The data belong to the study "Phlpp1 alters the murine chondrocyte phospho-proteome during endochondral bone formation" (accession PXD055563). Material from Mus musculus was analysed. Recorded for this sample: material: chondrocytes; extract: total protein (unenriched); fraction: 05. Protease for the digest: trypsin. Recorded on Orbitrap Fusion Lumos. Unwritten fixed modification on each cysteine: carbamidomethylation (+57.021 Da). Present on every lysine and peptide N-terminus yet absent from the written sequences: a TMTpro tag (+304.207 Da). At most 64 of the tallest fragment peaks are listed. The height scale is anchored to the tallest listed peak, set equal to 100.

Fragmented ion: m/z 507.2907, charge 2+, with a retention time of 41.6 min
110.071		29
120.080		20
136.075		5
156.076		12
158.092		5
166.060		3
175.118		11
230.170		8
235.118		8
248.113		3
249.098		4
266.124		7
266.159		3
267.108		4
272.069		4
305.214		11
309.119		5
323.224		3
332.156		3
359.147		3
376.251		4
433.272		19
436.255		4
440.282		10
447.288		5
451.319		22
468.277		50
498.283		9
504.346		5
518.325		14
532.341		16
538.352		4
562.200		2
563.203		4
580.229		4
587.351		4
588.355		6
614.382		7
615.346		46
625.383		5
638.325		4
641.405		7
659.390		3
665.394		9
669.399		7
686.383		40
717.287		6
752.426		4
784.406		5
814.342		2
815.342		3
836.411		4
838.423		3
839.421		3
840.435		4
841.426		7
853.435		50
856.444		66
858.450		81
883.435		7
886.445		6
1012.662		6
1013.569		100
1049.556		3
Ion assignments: Imm-F (120.080), y1-17 (158.092), y1 (175.118), whole tag (305.214), y3-17 (332.156), b1 (376.251), b2 (447.288), p-18^2 (498.283), b3 (518.325), y6 (638.325), b4 (665.394), b5 (752.426), p (1013.569)
Candidate peptides:
* AAAFSSR	90%
Modified residues: only the fixed ones | Elemental formula: C38[13C]7H73N11[15N]2O13 | Theoretical neutral mass: 1012.5626 Da | Precursor error: +4.2 ppm | Share of listed intensity explained: 24% | Bonds covered: 6 of 6 | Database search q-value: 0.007 | Taxon: Mus musculus | Neutral mass: 1012.567 Da